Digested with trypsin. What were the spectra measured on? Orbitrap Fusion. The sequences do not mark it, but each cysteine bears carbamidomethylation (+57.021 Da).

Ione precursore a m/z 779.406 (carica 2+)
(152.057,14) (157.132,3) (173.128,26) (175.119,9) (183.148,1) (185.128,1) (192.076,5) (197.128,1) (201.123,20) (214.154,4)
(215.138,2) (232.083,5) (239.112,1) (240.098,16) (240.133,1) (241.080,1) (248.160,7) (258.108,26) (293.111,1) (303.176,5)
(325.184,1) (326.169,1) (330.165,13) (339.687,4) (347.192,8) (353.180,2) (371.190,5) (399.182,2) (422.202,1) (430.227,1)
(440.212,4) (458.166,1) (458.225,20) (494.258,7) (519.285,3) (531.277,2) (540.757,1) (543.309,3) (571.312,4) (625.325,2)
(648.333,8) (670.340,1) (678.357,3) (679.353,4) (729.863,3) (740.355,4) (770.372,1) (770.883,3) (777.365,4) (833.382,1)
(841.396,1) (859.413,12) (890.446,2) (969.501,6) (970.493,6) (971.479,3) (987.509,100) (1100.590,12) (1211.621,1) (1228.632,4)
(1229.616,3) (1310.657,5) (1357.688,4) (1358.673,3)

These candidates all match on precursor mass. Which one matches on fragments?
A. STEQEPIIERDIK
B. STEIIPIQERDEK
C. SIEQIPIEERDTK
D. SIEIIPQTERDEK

C, that is, SIEQIPIEERDTK. Looking at matched b and y ions, we get 0 for A, 0 for B, 16 for C and 6 for D.

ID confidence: very strong
Fragment assignments: y2 = 248.16, y4 = 519.29, y5 = 648.33, y6 = 777.37, y7 = 890.45, y8 = 987.51, y8(2+) = 494.26, y9 = 1100.59, y10 = 1228.63, y11 = 1357.69, y11(2+) = 679.35, b2 = 201.12, b3 = 330.17, b4 = 458.23, b5 = 571.31, b11 = 1310.66, y8-18 = 969.50, y8-17 = 970.49, y10-17 = 1211.62, y11-18(2+) = 670.34, b4-18 = 440.21, a2 = 173.13, a4 = 430.23, a5 = 543.31, parent-17(2+) = 770.88, internal-EQ-18 = 240.10, internal-EQ = 258.11, internal-IEQ-18 = 353.18, internal-IEQ = 371.19, internal-PIEER = 625.33, internal-PIEERD = 740.36